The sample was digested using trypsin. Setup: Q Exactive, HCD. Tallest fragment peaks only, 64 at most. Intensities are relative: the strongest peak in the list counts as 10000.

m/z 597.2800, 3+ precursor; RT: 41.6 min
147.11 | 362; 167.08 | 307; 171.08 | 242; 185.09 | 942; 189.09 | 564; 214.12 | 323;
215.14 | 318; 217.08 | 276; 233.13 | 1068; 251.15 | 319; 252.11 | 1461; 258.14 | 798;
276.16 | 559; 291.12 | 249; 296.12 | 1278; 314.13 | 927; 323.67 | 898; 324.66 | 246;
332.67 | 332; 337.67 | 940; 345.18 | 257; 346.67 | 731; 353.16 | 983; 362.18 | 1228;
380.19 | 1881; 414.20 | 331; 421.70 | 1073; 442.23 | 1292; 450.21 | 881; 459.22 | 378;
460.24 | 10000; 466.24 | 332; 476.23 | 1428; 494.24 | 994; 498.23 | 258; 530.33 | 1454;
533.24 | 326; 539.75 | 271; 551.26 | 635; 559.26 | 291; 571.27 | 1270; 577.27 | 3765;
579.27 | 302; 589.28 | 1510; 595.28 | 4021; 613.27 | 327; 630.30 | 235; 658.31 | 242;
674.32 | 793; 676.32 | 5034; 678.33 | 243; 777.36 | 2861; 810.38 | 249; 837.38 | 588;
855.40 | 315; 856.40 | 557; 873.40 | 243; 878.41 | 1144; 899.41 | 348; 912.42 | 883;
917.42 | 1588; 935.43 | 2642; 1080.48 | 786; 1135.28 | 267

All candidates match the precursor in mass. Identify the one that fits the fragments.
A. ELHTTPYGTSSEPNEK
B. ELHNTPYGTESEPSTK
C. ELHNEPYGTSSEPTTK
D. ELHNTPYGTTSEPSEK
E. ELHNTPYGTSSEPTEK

D

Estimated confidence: secure, 99%
Fragment annotation: 147.11 is y1+, 167.08 is internal PS-H2O, 171.08 is internal TS-H2O, 185.09 is internal PS, 189.09 is internal TS, 215.14 is a2+, 217.08 is internal SE, 251.15 is internal LH, 252.11 is internal HN, 258.14 is y2-H2O+, 276.16 is y2+, 296.12 is internal SEP-H2O, 314.13 is internal SEP, 337.67 is b6-H2O++, 345.18 is y3-H2O+, 346.67 is b6++, 353.16 is internal HNT, 362.18 is b3-H2O+, 380.19 is b3+, 442.23 is y4-H2O+, 450.21 is internal HNTP, 459.22 is y9-H2O++, 460.24 is y4+, 466.24 is a4+, 476.23 is b4-H2O+, 494.24 is b4+, 498.23 is b9-H2O++, 571.27 is y5-H2O+, 577.27 is b5-H2O+, 589.28 is y5+, 595.28 is b5+, 658.31 is y6-H2O+, 674.32 is b6-H2O+, 676.32 is y6+, 777.36 is y7+, 837.38 is b7-H2O+, 855.40 is b7+, 878.41 is y8+, 912.42 is b8+, 917.42 is y9-H2O+, 935.43 is y9+, 1080.48 is y10-H2O+